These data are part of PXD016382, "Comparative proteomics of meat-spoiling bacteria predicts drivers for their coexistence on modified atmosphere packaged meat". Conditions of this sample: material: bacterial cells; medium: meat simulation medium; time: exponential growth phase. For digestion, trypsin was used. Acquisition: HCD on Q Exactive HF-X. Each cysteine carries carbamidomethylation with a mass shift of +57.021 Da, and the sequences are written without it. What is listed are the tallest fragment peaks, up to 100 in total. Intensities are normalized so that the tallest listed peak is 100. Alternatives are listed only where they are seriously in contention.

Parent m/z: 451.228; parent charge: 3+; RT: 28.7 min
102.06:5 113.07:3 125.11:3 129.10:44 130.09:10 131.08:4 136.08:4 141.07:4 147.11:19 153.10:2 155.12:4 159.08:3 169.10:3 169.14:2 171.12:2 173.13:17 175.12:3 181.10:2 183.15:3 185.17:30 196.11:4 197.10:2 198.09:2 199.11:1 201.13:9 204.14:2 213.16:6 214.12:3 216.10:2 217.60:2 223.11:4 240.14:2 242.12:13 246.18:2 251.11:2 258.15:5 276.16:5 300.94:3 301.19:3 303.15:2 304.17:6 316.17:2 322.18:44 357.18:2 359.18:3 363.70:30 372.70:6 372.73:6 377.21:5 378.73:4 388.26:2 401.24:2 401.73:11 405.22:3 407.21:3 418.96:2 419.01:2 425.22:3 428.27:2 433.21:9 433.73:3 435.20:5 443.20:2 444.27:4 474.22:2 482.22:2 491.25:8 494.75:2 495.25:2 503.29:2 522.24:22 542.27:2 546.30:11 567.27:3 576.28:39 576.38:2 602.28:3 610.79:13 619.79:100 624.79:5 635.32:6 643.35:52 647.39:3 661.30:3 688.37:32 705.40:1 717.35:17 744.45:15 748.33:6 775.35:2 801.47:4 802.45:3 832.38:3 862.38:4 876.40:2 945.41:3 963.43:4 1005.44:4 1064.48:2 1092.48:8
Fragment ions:
y1 +K	147.11
y2 +E	276.16
y3 +T	377.21
y4 +N	491.25
y6 +PE	717.35
y6^2+	359.18
y7 +D	832.38
y8^2+ +R	494.75
y9^2+ +Y	576.28
y10^2+ +S	619.79
b2 +LS	201.13
b5 +YRD	635.32
y1-H2O	129.10
y1-NH3	130.09
y2-H2O	258.15
y4-NH3	474.22
y5-H2O	602.28
y9-H2O^2+	567.27
y10-H2O^2+	610.79
a2	173.13
int(SYR)	407.21
int(YRD)	435.20
int(SYRD)	522.24
immonium E	102.06
immonium Y	136.08
Hits:
  LSYRDPENTEK [99%]
Mods: none
Theoretical neutral mass: 1350.6416 Da
Explained intensity: 45%
Bonds covered: 9 of 10
Protein match: Threonine--tRNA ligase (thrS, A0A2X0S0J4)
Protein positions: 419-429
Stretches of unproven order: P6-E7
Probable second peptide in the scan: GTTPLEER, 2+, precursor 451.74. Ions: b2 159.08, y1 175.12, y2 304.17, b4 357.18, y3 433.21, y4 546.30, y5 643.35